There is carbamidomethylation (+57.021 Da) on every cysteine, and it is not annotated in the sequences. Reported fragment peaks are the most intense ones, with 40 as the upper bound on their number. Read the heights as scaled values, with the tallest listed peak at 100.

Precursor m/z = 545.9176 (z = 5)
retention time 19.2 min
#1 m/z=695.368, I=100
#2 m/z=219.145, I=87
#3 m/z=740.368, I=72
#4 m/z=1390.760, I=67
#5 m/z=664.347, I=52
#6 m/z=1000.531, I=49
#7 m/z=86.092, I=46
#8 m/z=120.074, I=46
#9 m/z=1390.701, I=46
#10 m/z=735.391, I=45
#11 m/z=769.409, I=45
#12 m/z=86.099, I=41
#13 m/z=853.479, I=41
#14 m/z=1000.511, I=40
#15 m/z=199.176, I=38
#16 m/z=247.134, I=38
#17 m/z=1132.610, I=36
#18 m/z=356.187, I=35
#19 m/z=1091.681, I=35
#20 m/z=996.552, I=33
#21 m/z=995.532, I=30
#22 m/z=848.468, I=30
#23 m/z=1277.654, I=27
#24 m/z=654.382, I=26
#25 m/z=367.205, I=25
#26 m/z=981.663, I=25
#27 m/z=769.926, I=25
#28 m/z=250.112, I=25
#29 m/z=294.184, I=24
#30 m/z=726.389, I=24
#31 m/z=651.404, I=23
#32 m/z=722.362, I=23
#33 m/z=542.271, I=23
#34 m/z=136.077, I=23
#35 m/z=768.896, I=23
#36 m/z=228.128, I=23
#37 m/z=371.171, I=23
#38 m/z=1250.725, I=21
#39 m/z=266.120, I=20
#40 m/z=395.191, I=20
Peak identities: y6 at 740.37; y8 at 1000.53; y11 at 1390.70; imm. L/I at 86.10; b10-H2O at 1091.68; y6-H2O at 722.36; imm. Y at 136.08
Best candidate: ILQNIAKLKSLIINYFIEQHQAK (60%)
Neutral mass: 2724.552 Da

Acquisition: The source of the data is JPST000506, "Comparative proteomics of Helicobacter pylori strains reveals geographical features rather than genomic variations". Recorded for this sample: organism: Helicobacter pylori. The protease used was trypsin.